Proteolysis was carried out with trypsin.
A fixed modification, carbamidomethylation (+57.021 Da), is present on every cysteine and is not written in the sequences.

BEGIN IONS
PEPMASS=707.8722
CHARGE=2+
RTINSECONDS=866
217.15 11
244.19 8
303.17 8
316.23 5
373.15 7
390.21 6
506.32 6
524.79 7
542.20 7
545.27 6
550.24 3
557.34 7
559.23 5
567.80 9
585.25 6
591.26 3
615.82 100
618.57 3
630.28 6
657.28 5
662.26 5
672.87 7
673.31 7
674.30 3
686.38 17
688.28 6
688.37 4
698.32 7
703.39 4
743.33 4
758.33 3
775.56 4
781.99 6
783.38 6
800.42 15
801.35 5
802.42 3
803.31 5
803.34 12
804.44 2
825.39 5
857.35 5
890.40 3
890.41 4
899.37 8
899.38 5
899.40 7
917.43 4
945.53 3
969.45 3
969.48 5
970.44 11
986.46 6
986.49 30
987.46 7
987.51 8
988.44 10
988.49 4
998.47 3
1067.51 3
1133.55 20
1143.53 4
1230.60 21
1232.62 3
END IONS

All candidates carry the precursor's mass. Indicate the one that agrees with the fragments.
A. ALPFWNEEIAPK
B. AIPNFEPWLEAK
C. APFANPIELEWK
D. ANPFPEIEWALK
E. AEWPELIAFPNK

A. b and y ions matched: 7 for A, 3 for B, 0 for C, 0 for D and 0 for E.

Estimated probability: 0.99
Labelled peaks: 557.34 is y5, 615.82 is y10^2, 674.30 is int(PFWNE), 686.38 is y6, 783.38 is y7-NH3, 800.42 is y7, 803.34 is int(PFWNEE), 969.45 is b8-H2O, 969.48 is y8-NH3, 970.44 is b8-NH3, 986.49 is y8, 987.46 is b8, 1133.55 is y9, 1230.60 is y10